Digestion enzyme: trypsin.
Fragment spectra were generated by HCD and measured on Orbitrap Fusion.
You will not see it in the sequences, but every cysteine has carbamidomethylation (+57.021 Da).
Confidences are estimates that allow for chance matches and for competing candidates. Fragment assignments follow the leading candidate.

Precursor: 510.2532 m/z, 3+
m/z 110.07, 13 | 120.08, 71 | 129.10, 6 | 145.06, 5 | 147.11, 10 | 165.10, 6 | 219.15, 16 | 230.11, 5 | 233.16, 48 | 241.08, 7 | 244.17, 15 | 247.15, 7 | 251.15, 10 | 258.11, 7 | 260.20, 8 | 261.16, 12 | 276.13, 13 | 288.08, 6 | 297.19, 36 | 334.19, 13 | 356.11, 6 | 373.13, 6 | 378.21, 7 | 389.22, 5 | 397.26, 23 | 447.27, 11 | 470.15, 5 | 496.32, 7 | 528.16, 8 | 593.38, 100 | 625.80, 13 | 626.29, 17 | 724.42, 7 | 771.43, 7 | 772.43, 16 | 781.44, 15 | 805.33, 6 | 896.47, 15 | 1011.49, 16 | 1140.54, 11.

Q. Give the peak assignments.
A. 147.11 (y1); 260.20 (y2); 397.26 (y3); 496.32 (y4); 593.38 (y5); 297.19 (y5(2+)); 724.42 (y6); 781.44 (y7); 896.47 (y8); 1011.49 (y9); 1140.54 (y10); 261.16 (b2); 389.22 (b3); 805.33 (b7); 129.10 (y1-H2O); 625.80 (y11-H2O(2+)); 626.29 (y11-NH3(2+)); 233.16 (a2); 230.11 (int QE-CO); 251.15 (int HL); 258.11 (int QE); 276.13 (int FQ); 288.08 (int DN[Deamidated]G); 334.19 (int PVH); 373.13 (int QED); 447.27 (int PVHL); 110.07 (H immonium); 120.08 (F immonium)

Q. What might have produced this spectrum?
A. LFQEDN[Deamidated]GMPVHLK 0.99